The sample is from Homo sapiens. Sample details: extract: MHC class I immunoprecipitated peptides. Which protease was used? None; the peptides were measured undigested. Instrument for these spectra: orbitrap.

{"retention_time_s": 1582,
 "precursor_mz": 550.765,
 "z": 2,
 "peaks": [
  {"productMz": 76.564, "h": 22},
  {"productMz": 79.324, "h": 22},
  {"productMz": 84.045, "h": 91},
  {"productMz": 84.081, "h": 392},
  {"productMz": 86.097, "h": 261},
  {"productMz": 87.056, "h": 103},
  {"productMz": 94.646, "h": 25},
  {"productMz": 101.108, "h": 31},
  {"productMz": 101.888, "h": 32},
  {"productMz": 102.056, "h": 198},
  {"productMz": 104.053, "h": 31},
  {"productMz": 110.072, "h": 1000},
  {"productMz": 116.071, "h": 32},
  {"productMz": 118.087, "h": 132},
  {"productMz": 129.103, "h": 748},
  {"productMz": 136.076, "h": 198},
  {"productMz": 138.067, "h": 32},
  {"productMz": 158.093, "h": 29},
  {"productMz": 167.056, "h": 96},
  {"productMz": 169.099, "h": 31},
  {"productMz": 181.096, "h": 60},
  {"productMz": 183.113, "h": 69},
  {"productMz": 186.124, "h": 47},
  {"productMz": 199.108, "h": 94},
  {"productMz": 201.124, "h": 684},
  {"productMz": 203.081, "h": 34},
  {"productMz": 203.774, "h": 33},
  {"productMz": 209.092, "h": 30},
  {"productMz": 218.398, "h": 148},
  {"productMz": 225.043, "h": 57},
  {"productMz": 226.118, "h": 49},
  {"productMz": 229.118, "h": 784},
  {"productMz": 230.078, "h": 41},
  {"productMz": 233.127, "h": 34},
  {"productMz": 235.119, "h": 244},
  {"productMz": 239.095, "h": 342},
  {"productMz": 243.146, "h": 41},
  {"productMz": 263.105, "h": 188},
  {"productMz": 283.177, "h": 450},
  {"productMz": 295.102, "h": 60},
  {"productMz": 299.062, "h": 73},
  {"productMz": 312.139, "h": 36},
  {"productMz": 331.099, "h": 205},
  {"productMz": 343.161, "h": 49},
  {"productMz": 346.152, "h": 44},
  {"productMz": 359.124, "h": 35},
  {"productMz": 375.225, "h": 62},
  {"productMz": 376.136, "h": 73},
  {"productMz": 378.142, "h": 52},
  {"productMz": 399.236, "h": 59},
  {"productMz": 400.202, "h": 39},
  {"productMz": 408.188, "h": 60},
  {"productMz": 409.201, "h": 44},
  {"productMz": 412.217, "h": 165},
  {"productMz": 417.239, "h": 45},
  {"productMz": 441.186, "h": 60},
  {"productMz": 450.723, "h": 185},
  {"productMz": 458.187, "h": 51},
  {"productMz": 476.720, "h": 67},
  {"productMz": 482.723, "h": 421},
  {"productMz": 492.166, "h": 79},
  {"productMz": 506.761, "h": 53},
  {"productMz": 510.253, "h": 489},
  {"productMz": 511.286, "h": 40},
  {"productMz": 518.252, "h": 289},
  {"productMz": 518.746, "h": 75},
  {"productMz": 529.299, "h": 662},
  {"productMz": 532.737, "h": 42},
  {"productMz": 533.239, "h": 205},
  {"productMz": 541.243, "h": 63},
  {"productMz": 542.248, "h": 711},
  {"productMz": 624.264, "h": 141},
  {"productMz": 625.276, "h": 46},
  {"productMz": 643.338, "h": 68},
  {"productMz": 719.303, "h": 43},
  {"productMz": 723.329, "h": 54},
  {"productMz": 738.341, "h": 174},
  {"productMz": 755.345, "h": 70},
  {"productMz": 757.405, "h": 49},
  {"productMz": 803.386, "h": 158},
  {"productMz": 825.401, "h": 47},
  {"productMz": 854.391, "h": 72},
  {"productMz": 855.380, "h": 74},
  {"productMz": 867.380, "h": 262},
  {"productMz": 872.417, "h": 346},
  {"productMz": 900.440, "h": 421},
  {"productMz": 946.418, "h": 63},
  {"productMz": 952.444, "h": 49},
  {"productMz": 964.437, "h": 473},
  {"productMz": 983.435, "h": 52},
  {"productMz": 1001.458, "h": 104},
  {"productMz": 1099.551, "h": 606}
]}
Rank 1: VENDNPGKEV
Assignment confidence: firm, 99%
PTMs: none
Molecular formula: C45H73N13O19
Theoretical neutral mass: 1099.5146 Da
Matched intensity: 36%
Cleavages seen: 8 of 9
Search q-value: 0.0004
Source protein: DNA polymerase kappa (POLK, Q9UBT6)
Position in protein: 229-238
Measured neutral mass: 1099.515 Da
Stretches of unproven order: P6-G7
Peak identities: 118.087 [y1], 375.225 [y3], 529.299 [y5], 643.338 [y6], 872.417 [y8], 1001.458 [y9], 229.118 [b2], 343.161 [b3], 458.187 [b4], 854.391 [b8], 983.435 [b9], 511.286 [y5-H2O], 855.380 [y8-NH3], 201.124 [a2], 542.248 [precursor-NH3 2+], 283.177 [internal PGK], 412.217 [internal PGKE], 84.045 [imm. E-H2O], 84.081 [imm. K-NH3], 87.056 [imm. N], 101.108 [imm. K], 102.056 [imm. E]